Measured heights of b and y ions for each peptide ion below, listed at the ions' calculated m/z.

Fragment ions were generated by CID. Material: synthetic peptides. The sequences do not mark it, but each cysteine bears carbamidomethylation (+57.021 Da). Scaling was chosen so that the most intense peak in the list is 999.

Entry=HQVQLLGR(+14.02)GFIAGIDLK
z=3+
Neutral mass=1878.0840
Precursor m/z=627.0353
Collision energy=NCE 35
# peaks
260.1969 (190) [y2]
266.1248 (80) [b2]
365.1932 (20) [b3]
375.2238 (20) [y3]
473.7827 (20) [b8^2]
493.2518 (20) [b4]
502.2934 (10) [b9^2]
545.3293 (30) [y5]
552.3322 (20) [y10^2]
575.8276 (120) [b10^2]
580.8430 (30) [y11^2]
606.3358 (30) [b5]
616.3665 (130) [y6]
632.3697 (60) [b11^2]
637.3850 (30) [y12^2]
667.8882 (100) [b12^2]
693.9270 (30) [y13^2]
696.3989 (60) [b13^2]
719.4199 (20) [b6]
729.4505 (20) [y7]
752.9410 (90) [b14^2]
757.9563 (80) [y14^2]
807.4905 (699) [y15^2]
810.4545 (999) [b15^2]
866.9965 (80) [b16^2]
871.5198 (519) [y16^2]
876.5189 (20) [y8]
933.5404 (20) [y9]
1150.6479 (10) [b10]

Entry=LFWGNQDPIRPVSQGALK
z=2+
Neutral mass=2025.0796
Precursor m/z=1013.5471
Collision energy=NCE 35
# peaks
388.2554 (20) [y4]
447.2391 (20) [b3]
504.2605 (20) [b4]
583.3562 (40) [y11^2]
603.3461 (70) [y6]
618.3035 (20) [b5]
712.3777 (20) [b12^2]
746.3621 (40) [b6]
761.9205 (40) [y14^2]
790.4312 (120) [y15^2]
799.4672 (180) [y8]
819.9230 (10) [b14^2]
848.4337 (30) [b15^2]
861.3890 (260) [b7]
883.4708 (390) [y16^2]
940.4943 (90) [b17^2]
955.5684 (120) [y9]
957.0051 (70) [y17^2]
1068.6523 (10) [y10]
1071.5258 (40) [b9]
1165.7052 (999) [y11]
1227.6270 (200) [b10]
1280.7321 (80) [y12]
1408.7906 (20) [y13]
1423.7480 (110) [b12]
1510.7802 (30) [b13]
1522.8336 (10) [y14]
1579.8551 (30) [y15]
1638.8387 (40) [b14]
1695.8601 (20) [b15]
1766.8973 (60) [b16]
1879.9813 (20) [b17]

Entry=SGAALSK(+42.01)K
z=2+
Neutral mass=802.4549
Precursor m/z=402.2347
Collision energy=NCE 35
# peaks
145.0608 (160) [b2]
147.1128 (60) [y1]
216.0979 (470) [b3]
259.1708 (130) [y4^2]
287.1350 (500) [b4]
294.6894 (10) [y5^2]
317.2183 (130) [y2]
329.1819 (30) [b7^2]
330.2080 (180) [y6^2]
358.7187 (50) [y7^2]
487.2511 (40) [b6]
517.3344 (999) [y4]
588.3715 (689) [y5]
657.3566 (70) [b7]
659.4086 (210) [y6]
716.4301 (30) [y7]

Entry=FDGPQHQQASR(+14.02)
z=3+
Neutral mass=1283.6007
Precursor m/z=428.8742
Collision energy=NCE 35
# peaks
263.1026 (140) [b2]
276.1666 (20) [y2]
302.1641 (20) [y5^2]
320.1241 (10) [b3]
341.6508 (80) [b6^2]
347.2037 (60) [y3]
370.6935 (80) [y6^2]
405.6801 (30) [b7^2]
417.1768 (160) [b4]
469.7094 (10) [b8^2]
475.2623 (20) [y4]
483.2492 (70) [y8^2]
505.2279 (20) [b9^2]
511.7599 (999) [y9^2]
569.2734 (260) [y10^2]